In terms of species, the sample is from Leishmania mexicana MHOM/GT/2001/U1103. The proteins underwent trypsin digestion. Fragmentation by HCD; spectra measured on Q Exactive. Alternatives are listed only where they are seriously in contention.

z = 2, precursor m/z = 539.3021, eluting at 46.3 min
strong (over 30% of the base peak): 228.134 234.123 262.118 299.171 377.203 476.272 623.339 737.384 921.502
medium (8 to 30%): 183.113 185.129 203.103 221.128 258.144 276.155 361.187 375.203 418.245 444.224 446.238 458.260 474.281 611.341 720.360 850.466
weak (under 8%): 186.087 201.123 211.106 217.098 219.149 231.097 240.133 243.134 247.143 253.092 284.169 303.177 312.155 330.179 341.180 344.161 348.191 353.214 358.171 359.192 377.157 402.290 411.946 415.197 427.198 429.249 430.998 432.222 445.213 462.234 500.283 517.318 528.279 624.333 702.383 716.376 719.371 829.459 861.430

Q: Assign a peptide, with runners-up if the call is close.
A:
- GVAINFVTEK (99%)

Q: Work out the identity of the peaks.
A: 276.155: y2; 377.203: y3; 476.272: y4; 623.339: y5; 737.384: y6; 850.466: y7; 921.502: y8; 228.134: b3; 258.144: y2-H2O; 359.192: y3-H2O; 458.260: y4-H2O; 719.371: y6-H2O; 720.360: y6-NH3; 183.113: internal VT-H2O; 185.129: internal AI; 201.123: internal VT; 203.103: internal TE-CO; 219.149: internal FV-CO; 231.097: internal TE; 234.123: internal NF-CO; 247.143: internal FV; 262.118: internal NF; 299.171: internal AIN; 330.179: internal FVT-H2O; 348.191: internal FVT; 361.187: internal NFV; 375.203: internal INF; 446.238: internal AINF; 462.234: internal NFVT

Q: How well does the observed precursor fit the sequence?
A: The theoretical m/z is 539.3006, which gives an error of +2.8 ppm.